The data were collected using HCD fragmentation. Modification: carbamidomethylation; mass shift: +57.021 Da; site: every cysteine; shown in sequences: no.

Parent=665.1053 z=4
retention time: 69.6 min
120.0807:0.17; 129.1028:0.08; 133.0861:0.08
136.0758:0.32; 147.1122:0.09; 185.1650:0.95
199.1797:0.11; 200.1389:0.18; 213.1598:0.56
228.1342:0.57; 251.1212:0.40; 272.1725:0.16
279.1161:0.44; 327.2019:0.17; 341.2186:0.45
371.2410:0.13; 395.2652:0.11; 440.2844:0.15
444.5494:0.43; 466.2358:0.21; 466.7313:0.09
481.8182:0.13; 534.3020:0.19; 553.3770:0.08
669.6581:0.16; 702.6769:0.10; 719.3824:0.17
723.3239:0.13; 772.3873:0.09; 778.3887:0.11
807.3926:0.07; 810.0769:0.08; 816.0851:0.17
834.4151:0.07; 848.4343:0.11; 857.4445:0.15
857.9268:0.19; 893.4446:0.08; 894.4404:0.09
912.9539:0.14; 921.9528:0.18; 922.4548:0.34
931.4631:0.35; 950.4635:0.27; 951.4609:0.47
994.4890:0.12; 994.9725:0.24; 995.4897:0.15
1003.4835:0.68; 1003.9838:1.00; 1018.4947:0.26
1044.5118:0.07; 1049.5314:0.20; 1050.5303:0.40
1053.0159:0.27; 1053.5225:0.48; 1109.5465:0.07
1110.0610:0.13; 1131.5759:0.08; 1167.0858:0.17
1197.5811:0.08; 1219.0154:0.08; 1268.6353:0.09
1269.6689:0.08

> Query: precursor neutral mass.
2656.392 Da = 4 × (m/z − 1.00728).

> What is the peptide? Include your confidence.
{"VLLNLVYETTDKHLSPDGQYVPR": "high, 99%"}

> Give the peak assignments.
Y immonium = 136.0758 | a2 = 185.1650 | LN-CO internal = 200.1389 | b2 = 213.1598 | LN internal = 228.1342 | y2 = 272.1725 | NLV internal = 327.2019 | LLN internal = 341.2186 | y3 = 371.2410 | b4 = 440.2844 | y8++ = 466.2358 | y4 = 534.3020 | b5 = 553.3770 | y6 = 719.3824 | y7 = 834.4151 | y15-H2O++ = 848.4343 | y15++ = 857.4445 | y16-H2O++ = 912.9539 | y16++ = 921.9528 | y16++ M+1 = 922.4548 | y8 = 931.4631 | y17-H2O++ = 994.4890 | y17-NH3++ = 994.9725 | y17++ = 1003.4835 | y17++ M+1 = 1003.9838 | y9 = 1018.4947 | y18-NH3++ = 1044.5118 | y18++ = 1053.0159 | y18++ M+1 = 1053.5225 | y19++ = 1109.5465 | y10 = 1131.5759 | y11 = 1268.6353